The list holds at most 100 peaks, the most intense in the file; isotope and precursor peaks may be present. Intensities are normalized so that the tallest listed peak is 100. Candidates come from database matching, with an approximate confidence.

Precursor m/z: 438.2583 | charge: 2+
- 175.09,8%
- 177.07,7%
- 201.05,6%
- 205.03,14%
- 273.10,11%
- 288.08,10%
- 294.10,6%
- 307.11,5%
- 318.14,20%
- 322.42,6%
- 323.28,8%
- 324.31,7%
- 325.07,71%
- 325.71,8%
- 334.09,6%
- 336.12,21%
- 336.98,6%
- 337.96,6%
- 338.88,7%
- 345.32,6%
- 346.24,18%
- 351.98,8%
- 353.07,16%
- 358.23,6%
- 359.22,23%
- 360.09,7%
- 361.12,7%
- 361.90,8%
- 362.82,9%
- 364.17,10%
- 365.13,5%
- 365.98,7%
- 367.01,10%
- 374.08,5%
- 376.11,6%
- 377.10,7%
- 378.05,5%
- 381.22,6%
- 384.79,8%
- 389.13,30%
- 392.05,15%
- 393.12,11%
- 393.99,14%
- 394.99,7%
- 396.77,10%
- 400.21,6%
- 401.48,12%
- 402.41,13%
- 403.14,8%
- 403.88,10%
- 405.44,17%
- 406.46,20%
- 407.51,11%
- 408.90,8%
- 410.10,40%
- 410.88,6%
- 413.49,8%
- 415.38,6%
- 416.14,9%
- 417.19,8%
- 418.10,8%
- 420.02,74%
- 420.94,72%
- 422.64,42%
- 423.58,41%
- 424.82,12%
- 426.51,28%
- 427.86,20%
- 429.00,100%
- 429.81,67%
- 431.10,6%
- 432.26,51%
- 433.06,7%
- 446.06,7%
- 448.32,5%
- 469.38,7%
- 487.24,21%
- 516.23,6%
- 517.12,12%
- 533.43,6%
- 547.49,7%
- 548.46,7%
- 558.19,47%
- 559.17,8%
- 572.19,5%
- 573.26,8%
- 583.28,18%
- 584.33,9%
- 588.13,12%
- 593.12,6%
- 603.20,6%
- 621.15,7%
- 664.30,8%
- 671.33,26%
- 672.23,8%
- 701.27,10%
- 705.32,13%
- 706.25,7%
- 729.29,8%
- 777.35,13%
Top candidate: GFLAQALR, probability 99%
Modifications: none | Chemical formula: C40H66N12O10 | Monoisotopic mass: 874.5025 Da | Precursor mass error: -0.5 ppm | Explained intensity: 27% | Protein: Sensor histidine kinase DcuS (dcuS, P0AEC9) | Position in protein: 140-147 | Observed mass: 874.502 Da | Residues whose order the peaks leave open: none
Fragment matches:
175.09	y1
288.08	y2
359.22	y3
487.24	y4
558.19	y5
671.33	y6
336.12	y6²⁺
410.10	y7²⁺
205.03	b2
318.14	b3
389.13	b4
517.12	b5
701.27	b7
177.07	a2
429.00	parent-H2O²⁺
360.09	y3 M+1
559.17	y5 M+1
672.23	y6 M+1

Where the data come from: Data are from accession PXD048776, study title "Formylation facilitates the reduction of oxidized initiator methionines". Sample from Escherichia coli. Sample conditions: method: C18 nanoLC, Orbitrap Fusion Lumos, positive mode, DDA CID. Digestion was done with trypsin. The technique used to fragment the peptides was CID. Fragments were measured at unit resolution, so match them within 0.5 m/z.